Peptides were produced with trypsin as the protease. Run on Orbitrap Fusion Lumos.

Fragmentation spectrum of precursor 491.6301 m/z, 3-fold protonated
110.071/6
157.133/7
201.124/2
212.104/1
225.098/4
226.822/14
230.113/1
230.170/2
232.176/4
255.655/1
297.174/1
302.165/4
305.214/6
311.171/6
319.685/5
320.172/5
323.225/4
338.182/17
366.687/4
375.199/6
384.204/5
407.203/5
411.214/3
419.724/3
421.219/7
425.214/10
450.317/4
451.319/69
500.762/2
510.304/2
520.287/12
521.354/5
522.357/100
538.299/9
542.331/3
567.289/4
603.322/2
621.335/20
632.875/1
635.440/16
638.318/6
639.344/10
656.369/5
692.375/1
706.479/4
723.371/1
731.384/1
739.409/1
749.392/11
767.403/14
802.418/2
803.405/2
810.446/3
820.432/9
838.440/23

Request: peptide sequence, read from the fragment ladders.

With a charge of 3+, the precursor at m/z 491.6301 amounts to 1471.868 Da as a neutral molecule.

y series | from C-terminus | start H2O + H+ (19.018):
y1 451.319: +432.301 = K(+304.21)
y2 522.357: +71.038 = A
y3 635.440: +113.083 = L/I
y4 706.479: +71.039 = A
From the end of the y ladder to the whole peptide (MH+): 766.40 = an unread stretch

The b ions, taken from the N-terminus, build up from a proton (1.007):
b2 201.124: +200.117 = possibly L/I + S, or T + V (order not shown)
b3 338.182: +137.058 = H
b4 425.214: +87.032 = S
b5 538.299: +113.085 = L/I
b6 639.344: +101.045 = T
b7 767.403: +128.059 = Q
b8 838.440: +71.037 = A
Mass difference, last b ion to MH+ minus H2O: 616.43 = an unread stretch

Result: [gap 200.117]HSLTQALAK(tmtpro), incomplete where a mass is shown. Any L could be I.

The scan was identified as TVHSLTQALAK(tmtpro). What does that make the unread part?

200.117 = TV (calculated 200.116)
Its calculated mass is 1471.868 Da, and the precursor gives 1471.868.

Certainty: 0.99
What each peak is: {"y1": 451.319, "y2": 522.357, "y3": 635.440, "y4": 706.479, "b2": 201.124, "b3": 338.182, "b4": 425.214, "b5": 538.299, "b6": 639.344, "b7": 767.403, "b7^2+": 384.204, "b8": 838.440, "b8^2+": 419.724, "b4-H2O": 407.203, "b5-H2O": 520.287, "b6-H2O": 621.335, "b6-H2O^2+": 311.171, "b7-H2O": 749.392, "b7-H2O^2+": 375.199, "b8-H2O": 820.432, "b8-NH3^2+": 411.214, "a5": 510.304, "a7": 739.409, "a8": 810.446, "int. TQ-H2O": 212.104, "int. HS": 225.098, "int. TQ": 230.113, "imm. H": 110.071, "tag ion": 305.214}